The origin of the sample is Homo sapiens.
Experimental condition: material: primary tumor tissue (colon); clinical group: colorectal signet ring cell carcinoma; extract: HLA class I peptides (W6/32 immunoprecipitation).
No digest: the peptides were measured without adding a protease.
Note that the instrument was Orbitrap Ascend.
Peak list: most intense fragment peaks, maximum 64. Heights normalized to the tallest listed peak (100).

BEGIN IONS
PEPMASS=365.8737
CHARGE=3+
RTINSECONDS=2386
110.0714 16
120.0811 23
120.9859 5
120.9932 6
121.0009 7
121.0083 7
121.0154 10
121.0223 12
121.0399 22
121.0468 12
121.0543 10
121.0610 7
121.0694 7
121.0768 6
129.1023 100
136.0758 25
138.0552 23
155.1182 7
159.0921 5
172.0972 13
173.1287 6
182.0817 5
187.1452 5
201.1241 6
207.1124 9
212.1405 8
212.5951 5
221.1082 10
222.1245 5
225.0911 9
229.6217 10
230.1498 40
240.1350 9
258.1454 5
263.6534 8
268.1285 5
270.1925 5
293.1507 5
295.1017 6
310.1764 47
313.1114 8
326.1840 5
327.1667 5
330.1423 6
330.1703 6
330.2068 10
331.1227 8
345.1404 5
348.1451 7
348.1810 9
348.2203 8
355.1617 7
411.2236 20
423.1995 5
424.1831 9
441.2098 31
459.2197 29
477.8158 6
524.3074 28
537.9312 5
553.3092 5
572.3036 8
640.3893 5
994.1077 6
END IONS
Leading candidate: KENSIITKY [99%]
Theoretical neutral mass: 1094.5972 Da; Mass error: +1.9 ppm; Bonds covered: 6 of 8; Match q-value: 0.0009; Species: Homo sapiens; Measured neutral mass: 1094.599 Da
Marked peaks: 121.0610 = b(2)-NH3^2, 136.0758 = Y immonium, 182.0817 = y(1), 221.1082 = b(4)-H2O^2, 230.1498 = a(2), 240.1350 = b(2)-H2O, 258.1454 = b(2), 293.1507 = y(2)-NH3, 310.1764 = y(2), 313.1114 = internal ENS-H2O, 331.1227 = internal ENS, 355.1617 = b(3)-NH3, 411.2236 = y(3), 441.2098 = b(4)-H2O, 459.2197 = b(4), 524.3074 = y(4), 572.3036 = b(5)